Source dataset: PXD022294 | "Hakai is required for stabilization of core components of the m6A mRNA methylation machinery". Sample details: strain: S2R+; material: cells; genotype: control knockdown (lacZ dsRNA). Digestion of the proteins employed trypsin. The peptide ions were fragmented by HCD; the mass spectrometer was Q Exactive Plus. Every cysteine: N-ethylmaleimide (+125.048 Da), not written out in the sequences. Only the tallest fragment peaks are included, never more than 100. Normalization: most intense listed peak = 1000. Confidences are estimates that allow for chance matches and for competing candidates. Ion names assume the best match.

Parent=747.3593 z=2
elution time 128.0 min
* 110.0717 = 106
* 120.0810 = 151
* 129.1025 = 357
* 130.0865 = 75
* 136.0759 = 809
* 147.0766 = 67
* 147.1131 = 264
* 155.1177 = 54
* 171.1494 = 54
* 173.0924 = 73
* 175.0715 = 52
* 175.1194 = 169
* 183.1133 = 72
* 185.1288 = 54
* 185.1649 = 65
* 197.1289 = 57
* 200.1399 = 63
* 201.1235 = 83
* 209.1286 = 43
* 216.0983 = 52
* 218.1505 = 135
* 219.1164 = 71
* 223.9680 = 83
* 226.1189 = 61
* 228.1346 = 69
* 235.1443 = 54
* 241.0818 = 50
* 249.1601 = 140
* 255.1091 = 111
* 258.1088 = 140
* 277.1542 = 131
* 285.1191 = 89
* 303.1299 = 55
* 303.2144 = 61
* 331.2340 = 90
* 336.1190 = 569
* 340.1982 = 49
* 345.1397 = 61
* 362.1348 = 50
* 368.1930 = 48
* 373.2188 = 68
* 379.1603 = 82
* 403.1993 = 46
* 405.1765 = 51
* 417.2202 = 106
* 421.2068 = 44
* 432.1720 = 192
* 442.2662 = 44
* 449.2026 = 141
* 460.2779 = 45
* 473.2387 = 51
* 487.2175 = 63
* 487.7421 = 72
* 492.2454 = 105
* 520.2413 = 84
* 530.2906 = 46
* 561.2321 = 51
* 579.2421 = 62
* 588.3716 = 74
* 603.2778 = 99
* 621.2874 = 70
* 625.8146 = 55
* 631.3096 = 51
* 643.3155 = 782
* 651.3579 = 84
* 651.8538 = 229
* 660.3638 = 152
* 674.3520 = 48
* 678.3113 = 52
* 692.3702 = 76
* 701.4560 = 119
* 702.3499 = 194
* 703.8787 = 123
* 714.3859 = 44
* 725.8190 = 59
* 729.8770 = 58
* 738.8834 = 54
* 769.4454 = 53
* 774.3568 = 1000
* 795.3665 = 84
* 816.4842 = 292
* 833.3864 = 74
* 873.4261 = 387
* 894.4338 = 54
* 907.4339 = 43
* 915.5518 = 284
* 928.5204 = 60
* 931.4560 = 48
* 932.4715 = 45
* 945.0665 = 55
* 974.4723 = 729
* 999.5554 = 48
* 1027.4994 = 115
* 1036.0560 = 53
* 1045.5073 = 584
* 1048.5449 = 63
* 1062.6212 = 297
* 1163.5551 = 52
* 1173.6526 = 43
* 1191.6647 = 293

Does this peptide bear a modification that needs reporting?
No modification to report.

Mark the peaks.
175.1194  y1 +R
417.2202  y4 +GAN
643.3155  y6 +PE
774.3568  y7 +M
873.4261  y8 +V
974.4723  y9 +T
487.7421  y9^2
1045.5073  y10 +A
336.1190  b3 +GDY
449.2026  b4 +L
520.2413  b5 +A
621.2874  b6 +T
1027.4994  y10-H2O
603.2778  b6-H2O
702.3499  b7-H2O
833.3864  b8-H2O
421.2068  a4
492.2454  a5
173.0924  int AT
183.1133  int TV-H2O
185.1288  int LA
201.1235  int TV
249.1601  int YL-CO
258.1088  int EGA
277.1542  int YL
403.1993  int ATVM
136.0759  Imm-Y

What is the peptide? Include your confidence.
GDYLATVMPEGANR
ID confidence: almost certain

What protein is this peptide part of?
Ribosome biogenesis protein BOP1 homolog (CG5033, Q7K0Y1), residues 584 to 597.

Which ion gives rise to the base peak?
m/z 774.3568 is labelled y7, which refers to the last 7 residues (MPEGANR), charge 1+.

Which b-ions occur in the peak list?
b3, b4, b5 and b6.

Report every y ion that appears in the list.
y1, y4, y6, y7, y8, y9 and y10.